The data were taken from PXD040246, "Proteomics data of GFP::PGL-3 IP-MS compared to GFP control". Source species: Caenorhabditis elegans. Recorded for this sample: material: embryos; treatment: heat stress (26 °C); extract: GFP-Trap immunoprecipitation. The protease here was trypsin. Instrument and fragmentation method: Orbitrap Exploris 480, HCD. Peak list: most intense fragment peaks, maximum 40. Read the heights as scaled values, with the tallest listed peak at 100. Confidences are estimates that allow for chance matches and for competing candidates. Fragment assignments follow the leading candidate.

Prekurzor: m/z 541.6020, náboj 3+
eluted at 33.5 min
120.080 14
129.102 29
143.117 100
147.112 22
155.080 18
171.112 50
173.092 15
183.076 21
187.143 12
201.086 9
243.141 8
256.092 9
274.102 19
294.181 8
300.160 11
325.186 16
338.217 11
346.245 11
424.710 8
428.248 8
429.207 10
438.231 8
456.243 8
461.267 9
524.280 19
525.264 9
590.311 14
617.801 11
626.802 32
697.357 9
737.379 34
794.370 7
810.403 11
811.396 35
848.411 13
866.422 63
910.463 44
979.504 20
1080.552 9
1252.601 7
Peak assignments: y1 147.11 | y3 346.25 | y4 461.27 | y5 590.31 | y6 737.38 | y7 866.42 | y8 979.50 | y9 1080.55 | y11 1252.60 | y11++ 626.80 | b2 201.09 | y1-H2O 129.10 | y7-H2O 848.41 | y7-H2O++ 424.71 | y11-H2O++ 617.80 | b2-H2O 183.08 | a2 173.09 | int. GL-CO 143.12 | int. GL 171.11 | int. GDT-H2O 256.09 | int. GDT 274.10 | Imm-F 120.08
Top hit: EAGLGDTIEFEDAKK, probability 99%
Modified residues: none; Formula: C70H111N17O27; Intensity explained: 67%; Bond coverage: 10 of 14; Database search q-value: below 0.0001; Taxon: Caenorhabditis elegans; Neutral mass: 1621.784 Da